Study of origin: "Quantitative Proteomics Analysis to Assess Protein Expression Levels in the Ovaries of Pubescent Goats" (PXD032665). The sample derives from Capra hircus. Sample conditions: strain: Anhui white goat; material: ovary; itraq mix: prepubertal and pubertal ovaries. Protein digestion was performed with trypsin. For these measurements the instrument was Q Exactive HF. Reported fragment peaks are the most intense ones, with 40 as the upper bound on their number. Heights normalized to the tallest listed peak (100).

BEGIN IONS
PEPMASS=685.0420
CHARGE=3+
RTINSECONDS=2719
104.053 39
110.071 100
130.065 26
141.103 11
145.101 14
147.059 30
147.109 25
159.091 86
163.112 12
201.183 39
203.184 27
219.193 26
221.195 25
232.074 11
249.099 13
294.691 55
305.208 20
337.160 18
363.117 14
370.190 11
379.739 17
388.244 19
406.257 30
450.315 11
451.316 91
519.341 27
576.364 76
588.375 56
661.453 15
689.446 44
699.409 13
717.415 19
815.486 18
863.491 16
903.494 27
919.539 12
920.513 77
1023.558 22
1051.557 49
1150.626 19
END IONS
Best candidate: [iTRAQ8plex]-TLGLC[Propionamide]GMVWEHK[iTRAQ8plex] (very likely)
Modified residues: an iTRAQ 8-plex tag on the N-terminus, propionamide on C5 and an iTRAQ 8-plex tag on K12; Neutral mass: 2052.104 Da; Order taken from the database: none
Peaks accounted for:
immonium H: 110.071
y1: 451.316
immonium W: 159.091
b6: 920.513
b3: 576.364
y2: 588.375
y2++: 294.691
b7: 1051.557
b4: 689.446
immonium M: 104.053
b1: 406.257
y4: 903.494
b2: 519.341
a7: 1023.558
y3: 717.415
b8: 1150.626
b5: 863.491
a4: 661.453
y3-H2O: 699.409
internal-C[Propionamide]G: 232.074